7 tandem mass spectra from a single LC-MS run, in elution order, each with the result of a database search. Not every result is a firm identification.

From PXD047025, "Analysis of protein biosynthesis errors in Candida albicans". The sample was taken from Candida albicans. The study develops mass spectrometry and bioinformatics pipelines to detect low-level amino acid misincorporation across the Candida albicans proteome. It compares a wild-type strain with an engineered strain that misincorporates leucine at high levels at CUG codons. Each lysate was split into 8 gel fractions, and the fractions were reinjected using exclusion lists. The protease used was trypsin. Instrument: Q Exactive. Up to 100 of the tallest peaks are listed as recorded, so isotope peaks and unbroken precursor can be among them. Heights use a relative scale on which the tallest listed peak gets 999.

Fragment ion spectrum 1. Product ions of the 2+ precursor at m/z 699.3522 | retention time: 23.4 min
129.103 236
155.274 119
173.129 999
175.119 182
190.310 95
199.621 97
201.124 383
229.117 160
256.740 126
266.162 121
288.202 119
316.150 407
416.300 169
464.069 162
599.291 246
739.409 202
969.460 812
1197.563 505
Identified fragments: 175.119: y1; 288.202: y2; 416.300: y3; 739.409: y5; 969.460: y7; 1197.563: y9; 599.291: y9^2+; 201.124: b2; 316.150: b3; 173.129: a2; 229.117: int(ID)
Possible sequences:
  SIDIDDEH(cam)KLR [possible]
  SIDIDDE(cam)HKLR [unlikely]
The doubt is over which residue is modified.

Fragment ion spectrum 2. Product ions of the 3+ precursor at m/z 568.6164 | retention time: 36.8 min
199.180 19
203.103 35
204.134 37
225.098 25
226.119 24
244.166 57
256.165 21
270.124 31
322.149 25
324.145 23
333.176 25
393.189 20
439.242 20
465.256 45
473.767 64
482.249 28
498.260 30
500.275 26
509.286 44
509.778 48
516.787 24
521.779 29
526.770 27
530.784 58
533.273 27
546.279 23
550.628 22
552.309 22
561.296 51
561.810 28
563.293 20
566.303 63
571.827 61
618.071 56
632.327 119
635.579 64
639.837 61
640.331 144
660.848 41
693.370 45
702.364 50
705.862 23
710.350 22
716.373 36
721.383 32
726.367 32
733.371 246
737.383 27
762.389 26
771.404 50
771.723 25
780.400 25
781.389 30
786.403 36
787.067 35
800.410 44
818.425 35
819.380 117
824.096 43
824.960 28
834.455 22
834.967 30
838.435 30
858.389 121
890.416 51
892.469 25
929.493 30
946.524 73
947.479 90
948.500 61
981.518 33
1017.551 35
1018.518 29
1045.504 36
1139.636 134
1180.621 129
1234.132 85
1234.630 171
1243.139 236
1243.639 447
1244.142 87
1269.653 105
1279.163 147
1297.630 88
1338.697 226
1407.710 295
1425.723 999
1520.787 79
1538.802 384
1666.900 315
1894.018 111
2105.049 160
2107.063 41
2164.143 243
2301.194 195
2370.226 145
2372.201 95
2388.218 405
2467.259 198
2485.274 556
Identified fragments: 333.176: y2; 561.296: y4; 632.327: y5; 733.371: y6; 737.383: y13^2+; 858.389: b8; 563.293: y10-H2O^2+; 203.103: a2
Possible sequences:
  TEDKSPEAITADLE(cam)K [unlikely]
  TEDKSPEAITADLEK(cam) [unlikely]
  TEDKSPEAITAD(cam)LEK [unlikely]
The doubt is over which residue is modified.

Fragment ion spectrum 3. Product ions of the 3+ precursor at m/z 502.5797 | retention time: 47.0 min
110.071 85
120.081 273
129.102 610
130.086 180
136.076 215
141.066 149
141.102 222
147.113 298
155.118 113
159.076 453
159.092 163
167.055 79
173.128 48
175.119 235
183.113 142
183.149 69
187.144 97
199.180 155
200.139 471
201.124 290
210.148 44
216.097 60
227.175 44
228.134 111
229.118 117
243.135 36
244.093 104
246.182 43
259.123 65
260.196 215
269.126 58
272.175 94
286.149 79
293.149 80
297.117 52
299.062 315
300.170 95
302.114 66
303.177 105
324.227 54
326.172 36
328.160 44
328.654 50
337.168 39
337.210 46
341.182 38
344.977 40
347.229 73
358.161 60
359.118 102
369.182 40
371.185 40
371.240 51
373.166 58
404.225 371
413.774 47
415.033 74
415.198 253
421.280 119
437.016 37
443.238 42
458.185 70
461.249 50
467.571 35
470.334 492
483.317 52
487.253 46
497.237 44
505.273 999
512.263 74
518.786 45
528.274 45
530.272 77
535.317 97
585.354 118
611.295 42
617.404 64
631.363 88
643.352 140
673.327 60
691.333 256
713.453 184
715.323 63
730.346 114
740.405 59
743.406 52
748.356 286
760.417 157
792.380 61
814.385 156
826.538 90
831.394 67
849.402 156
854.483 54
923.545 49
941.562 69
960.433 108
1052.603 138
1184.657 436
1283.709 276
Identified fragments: 175.119: y1; 303.177: y2; 404.225: y3; 505.273: y4; 691.333: y5; 748.356: y6; 849.402: y7; 300.170: b2; 415.198: b3; 528.274: b4; 286.149: y2-NH3; 673.327: y5-H2O; 337.168: y5-H2O^2+; 730.346: y6-H2O; 831.394: y7-H2O; 960.433: y8-H2O; 272.175: a2; 358.161: int(DLE); 159.092: Imm-W
Possible sequences:
  LWDLETGE(cam)TTQR [likely]

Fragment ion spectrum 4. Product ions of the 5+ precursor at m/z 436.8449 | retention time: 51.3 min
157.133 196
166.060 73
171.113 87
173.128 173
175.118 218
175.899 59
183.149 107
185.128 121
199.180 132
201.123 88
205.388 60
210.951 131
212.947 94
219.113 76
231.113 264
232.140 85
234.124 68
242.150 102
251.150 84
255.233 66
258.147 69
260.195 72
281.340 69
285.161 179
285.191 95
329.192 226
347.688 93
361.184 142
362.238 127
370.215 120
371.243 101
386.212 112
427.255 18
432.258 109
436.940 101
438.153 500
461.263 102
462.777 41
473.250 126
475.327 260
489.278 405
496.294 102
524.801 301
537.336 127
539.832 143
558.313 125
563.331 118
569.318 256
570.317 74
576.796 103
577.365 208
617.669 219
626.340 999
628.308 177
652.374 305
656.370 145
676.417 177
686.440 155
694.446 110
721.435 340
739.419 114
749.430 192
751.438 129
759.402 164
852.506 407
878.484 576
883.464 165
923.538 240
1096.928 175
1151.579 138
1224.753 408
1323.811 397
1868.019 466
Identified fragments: 175.118: y1; 361.184: y2; 489.278: y3; 626.340: y4; 739.419: y5; 370.215: y5^2+; 852.506: y6; 923.538: y7; 1868.019: y15; 883.464: b9; 242.150: int(AGL)
Possible sequences:
  AAGLADRLDLNFALIHKE(cam)R [likely]

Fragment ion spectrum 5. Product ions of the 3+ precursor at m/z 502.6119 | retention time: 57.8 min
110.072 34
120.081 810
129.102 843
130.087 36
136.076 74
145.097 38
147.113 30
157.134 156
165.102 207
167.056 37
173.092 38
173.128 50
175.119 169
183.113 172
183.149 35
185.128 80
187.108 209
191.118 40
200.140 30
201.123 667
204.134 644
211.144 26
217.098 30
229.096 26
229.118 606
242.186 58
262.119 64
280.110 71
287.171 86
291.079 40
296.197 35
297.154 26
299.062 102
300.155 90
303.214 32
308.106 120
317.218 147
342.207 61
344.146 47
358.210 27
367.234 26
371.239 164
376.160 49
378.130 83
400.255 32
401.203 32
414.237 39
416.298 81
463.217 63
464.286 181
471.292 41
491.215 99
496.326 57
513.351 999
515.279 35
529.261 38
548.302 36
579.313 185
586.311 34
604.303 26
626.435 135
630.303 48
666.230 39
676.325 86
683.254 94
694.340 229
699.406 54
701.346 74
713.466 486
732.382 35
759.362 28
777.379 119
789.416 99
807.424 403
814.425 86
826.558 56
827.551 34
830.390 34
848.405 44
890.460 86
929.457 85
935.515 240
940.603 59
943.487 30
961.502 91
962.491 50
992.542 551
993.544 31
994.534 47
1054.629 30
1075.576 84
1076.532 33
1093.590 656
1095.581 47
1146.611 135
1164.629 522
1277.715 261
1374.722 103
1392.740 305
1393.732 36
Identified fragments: 204.134: y1; 317.218: y2; 464.286: y3; 579.313: y4; 694.340: y5; 807.424: y6; 935.515: y7; 992.542: y8; 1093.590: y9; 1164.629: y10; 1277.715: y11; 1392.740: y12; 229.118: b2; 342.207: b3; 699.406: b7; 187.108: y1-NH3; 676.325: y5-H2O; 789.416: y6-H2O; 1075.576: y9-H2O; 1146.611: y10-H2O; 1374.722: y12-H2O; 586.311: b11-H2O^2+; 201.123: a2; 145.097: int(AT-CO); 157.134: int(LA-CO); 173.092: int(AT); 185.128: int(LA); 242.186: int(KI); 287.171: int(TGK); 300.155: int(DLA); 344.146: int(IDD); 358.210: int(ATGK); 378.130: int(DDF); 400.255: int(TGKI); 401.203: int(DLAT); 414.237: int(GKID); 491.215: int(IDDF); 120.081: Imm-F; 993.544: y8 iso1; 1393.732: y12 iso1
Possible sequences:
  IDLATGKIDDFIK(cam) [likely]

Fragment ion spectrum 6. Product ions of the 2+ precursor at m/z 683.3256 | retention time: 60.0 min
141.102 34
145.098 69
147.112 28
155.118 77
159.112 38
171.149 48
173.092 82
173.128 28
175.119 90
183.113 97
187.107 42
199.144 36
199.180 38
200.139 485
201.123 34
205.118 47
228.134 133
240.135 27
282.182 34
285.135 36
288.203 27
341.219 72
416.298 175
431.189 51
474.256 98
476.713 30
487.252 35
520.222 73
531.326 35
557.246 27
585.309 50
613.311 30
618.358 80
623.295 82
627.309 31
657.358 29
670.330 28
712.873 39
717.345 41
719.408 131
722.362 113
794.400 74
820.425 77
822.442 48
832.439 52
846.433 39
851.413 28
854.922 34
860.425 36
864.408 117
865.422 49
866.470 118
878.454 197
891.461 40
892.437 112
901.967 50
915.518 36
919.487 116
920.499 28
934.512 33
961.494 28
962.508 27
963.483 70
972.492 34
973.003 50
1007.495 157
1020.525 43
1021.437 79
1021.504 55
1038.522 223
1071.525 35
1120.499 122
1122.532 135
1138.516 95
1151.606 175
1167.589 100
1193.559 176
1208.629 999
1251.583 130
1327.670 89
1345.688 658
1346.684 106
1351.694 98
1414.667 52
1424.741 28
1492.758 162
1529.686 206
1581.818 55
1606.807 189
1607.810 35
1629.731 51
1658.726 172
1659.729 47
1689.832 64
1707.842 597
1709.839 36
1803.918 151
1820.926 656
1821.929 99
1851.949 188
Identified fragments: 175.119: y1; 623.295: y4; 722.362: y5; 878.454: y7; 1007.495: y8; 1122.532: y9; 1193.559: y10; 173.092: b2; 145.098: a2
Possible sequences:
  TAADEGVVS(fo)FWR [possible]

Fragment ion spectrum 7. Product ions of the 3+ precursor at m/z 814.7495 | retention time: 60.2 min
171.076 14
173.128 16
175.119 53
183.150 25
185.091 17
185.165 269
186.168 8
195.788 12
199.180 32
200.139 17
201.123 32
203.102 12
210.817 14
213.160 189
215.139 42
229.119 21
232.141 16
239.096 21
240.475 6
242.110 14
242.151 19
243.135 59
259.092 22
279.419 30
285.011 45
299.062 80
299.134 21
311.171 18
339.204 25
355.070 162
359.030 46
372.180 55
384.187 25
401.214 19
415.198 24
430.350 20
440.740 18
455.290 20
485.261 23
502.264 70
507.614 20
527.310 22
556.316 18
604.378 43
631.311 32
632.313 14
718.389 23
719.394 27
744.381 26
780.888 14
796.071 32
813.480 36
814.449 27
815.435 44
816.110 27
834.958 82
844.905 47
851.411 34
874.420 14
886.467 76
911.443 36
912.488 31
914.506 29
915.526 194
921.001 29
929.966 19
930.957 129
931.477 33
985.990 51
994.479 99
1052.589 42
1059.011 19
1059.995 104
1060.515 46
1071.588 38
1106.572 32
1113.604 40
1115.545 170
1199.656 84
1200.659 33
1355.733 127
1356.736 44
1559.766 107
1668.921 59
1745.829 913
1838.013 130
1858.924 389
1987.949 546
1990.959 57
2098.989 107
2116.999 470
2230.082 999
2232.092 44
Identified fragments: 175.119: y1; 401.214: y3; 502.264: y4; 631.311: y5; 744.381: y6; 914.506: y8; 1199.656: y10; 1559.766: y13; 844.905: y14^2+; 1745.829: y15; 1858.924: y16; 929.966: y16^2+; 1987.949: y17; 994.479: y17^2+; 2116.999: y18; 1059.011: y18^2+; 2230.082: y19; 1115.545: y19^2+; 213.160: b2; 455.290: b4; 384.187: y3-NH3; 2098.989: y18-H2O; 185.165: a2; 215.139: int(LE-CO); 243.135: int(LE); 259.092: int(EE); 372.180: int(LEE); 485.261: int(ILEE); 186.168: a2 iso1; 632.313: y5 iso1; 1200.659: y10 iso1
Possible sequences:
  VILEELGED(cam)TSREGLLETPER [possible]
  VILEELGEDTSRE(cam)GLLETPER [unlikely]
The doubt is over which residue is modified.